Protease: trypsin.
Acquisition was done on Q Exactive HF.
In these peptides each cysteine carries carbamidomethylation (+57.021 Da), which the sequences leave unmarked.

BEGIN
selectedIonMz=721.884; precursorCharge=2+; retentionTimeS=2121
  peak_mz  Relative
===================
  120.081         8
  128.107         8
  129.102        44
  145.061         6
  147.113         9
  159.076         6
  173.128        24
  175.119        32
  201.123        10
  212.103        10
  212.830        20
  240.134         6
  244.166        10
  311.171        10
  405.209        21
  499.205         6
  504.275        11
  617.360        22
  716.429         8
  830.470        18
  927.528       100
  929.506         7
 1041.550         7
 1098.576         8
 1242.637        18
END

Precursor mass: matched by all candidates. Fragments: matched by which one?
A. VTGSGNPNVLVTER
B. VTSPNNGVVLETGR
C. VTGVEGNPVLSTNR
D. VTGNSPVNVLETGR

The answer is A. Match counts for b and y ions: 11 for A, 4 for B, 3 for C and 3 for D.

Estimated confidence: 99%
Ion assignments:
- int(GS), 145.06
- int(TG), 159.08
- a_2, 173.13
- y_1, 175.12
- b_2, 201.12
- int(NP), 212.10
- b_3-18, 240.13
- int(PNV), 311.17
- y_3, 405.21
- b_6-17, 499.21
- y_4, 504.28
- y_5, 617.36
- y_6, 716.43
- y_7, 830.47
- y_8, 927.53
- y_9, 1041.55
- y_10, 1098.58
- y_12, 1242.64